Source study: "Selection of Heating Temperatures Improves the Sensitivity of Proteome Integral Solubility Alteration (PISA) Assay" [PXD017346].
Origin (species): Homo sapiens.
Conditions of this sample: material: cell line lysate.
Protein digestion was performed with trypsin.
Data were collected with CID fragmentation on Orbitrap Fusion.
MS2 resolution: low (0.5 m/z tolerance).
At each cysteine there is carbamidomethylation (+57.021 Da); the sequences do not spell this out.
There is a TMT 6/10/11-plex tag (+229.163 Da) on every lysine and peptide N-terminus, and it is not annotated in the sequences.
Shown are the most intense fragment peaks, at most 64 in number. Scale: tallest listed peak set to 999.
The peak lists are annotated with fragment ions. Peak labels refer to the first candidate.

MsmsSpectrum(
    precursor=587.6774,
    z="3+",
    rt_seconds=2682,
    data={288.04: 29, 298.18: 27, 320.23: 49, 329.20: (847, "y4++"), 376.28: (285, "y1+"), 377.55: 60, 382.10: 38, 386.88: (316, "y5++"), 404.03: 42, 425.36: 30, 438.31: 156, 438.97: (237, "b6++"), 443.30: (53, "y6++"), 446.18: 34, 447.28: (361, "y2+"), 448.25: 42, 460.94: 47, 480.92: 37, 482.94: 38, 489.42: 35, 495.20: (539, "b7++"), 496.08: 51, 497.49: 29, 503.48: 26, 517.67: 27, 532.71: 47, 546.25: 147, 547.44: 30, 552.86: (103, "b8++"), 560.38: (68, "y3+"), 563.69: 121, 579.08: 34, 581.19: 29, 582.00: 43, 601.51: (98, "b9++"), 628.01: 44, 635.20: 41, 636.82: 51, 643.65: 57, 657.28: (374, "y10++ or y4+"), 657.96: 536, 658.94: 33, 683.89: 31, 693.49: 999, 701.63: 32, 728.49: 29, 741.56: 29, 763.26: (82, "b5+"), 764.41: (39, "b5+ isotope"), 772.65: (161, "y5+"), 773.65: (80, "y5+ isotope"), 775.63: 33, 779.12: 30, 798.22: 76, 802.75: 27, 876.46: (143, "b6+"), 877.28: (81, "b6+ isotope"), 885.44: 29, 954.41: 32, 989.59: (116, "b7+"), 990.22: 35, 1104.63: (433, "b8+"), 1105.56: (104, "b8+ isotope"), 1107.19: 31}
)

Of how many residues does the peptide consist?
Residues: 12.

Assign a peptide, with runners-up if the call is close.
FAAEDIIDPIAK
Certainty: 99%